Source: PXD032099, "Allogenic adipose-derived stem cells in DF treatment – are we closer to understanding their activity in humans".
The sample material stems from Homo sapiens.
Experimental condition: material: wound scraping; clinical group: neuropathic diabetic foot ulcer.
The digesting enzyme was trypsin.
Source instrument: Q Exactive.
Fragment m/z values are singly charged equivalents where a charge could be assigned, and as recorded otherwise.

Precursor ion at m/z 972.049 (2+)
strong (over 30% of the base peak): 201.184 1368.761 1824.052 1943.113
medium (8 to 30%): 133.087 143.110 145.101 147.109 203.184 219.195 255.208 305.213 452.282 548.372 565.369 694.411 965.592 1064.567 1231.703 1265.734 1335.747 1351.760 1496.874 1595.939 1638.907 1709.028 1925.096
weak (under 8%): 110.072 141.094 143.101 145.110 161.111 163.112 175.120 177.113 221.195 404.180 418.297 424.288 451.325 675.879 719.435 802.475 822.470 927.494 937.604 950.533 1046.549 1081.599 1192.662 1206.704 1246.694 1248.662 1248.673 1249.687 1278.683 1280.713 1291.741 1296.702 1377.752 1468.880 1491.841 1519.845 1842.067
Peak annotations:
parent 1943.113
b10 1824.052
y8-18 1231.703
b1 452.282
b7 1496.874
b8 1595.939
b9 1709.028
b3 694.411
tag ion 305.213
b6 1064.567
b2 565.369
b5 950.533
y10 1491.841
a1 424.288
b6-18 1046.549
a7 1468.880
b4 822.470
Assignment: [+304.2054]-FLEQQNK[+304.2054]VLDT [very high]
Formula: C73[13C]14H143N21[15N]2O26; Monoisotopic mass: 1942.0985 Da; Share of listed intensity explained: 42%; Bond coverage: 10 of 10; Neutral mass: 1942.083 Da